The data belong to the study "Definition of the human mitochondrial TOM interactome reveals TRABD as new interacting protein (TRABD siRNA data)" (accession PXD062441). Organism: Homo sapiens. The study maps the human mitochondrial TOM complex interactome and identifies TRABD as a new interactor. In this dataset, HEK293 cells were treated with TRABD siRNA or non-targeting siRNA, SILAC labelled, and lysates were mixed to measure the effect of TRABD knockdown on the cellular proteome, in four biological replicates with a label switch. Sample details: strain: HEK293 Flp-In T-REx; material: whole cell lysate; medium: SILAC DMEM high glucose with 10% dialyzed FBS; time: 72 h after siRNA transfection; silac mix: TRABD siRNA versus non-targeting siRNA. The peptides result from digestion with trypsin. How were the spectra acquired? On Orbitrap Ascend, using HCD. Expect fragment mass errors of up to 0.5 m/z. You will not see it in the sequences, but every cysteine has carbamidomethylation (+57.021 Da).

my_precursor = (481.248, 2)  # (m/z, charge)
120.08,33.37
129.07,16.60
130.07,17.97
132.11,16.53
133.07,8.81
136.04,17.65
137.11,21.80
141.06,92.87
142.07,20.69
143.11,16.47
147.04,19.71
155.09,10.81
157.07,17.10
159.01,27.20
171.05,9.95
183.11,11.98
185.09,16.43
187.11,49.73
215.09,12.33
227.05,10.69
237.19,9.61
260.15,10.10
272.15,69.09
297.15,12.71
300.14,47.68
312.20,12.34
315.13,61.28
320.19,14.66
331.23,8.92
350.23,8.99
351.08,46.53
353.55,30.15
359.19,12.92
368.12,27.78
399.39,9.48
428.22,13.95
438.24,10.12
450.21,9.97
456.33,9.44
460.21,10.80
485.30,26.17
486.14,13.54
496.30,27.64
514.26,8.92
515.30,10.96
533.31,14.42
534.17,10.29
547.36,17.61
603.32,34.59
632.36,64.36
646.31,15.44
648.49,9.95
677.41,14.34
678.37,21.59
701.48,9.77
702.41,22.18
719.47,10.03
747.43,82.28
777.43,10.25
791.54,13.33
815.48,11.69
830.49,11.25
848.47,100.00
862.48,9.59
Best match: ITDFGLCK(+8.01) (50%); else LTDFGLCK(+8.01) (50%)
The I/L forms fit the peaks equally well.
Neutral mass: 960.481 Da
What each peak is (top candidate):
120.08,33.37 imm F
129.07,16.60 ?
130.07,17.97 ?
132.11,16.53 ?
133.07,8.81 ?
136.04,17.65 ?
137.11,21.80 y1-H2O
141.06,92.87 ?
142.07,20.69 ?
143.11,16.47 ?
147.04,19.71 ?
155.09,10.81 y1
157.07,17.10 ?
159.01,27.20 ?
171.05,9.95 ?
183.11,11.98 ?
185.09,16.43 ?
187.11,49.73 a2
215.09,12.33 b2
227.05,10.69 ?
237.19,9.61 ?
260.15,10.10 ?
272.15,69.09 ?
297.15,12.71 y2-H2O
300.14,47.68 ?
312.20,12.34 b3-H2O
315.13,61.28 y2
320.19,14.66 ?
331.23,8.92 ?
350.23,8.99 ?
351.08,46.53 ?
353.55,30.15 ?
359.19,12.92 ?
368.12,27.78 ?
399.39,9.48 ?
428.22,13.95 y3
438.24,10.12 ?
450.21,9.97 ?
456.33,9.44 ?
460.21,10.80 ?
485.30,26.17 y4
486.14,13.54 ?
496.30,27.64 ?
514.26,8.92 ?
515.30,10.96 ?
533.31,14.42 ?
534.17,10.29 ?
547.36,17.61 ?
603.32,34.59 ?
632.36,64.36 y5
646.31,15.44 ?
648.49,9.95 ?
677.41,14.34 ?
678.37,21.59 ?
701.48,9.77 ?
702.41,22.18 ?
719.47,10.03 ?
747.43,82.28 y6
777.43,10.25 ?
791.54,13.33 ?
815.48,11.69 ?
830.49,11.25 ?
848.47,100.00 y7
862.48,9.59 ?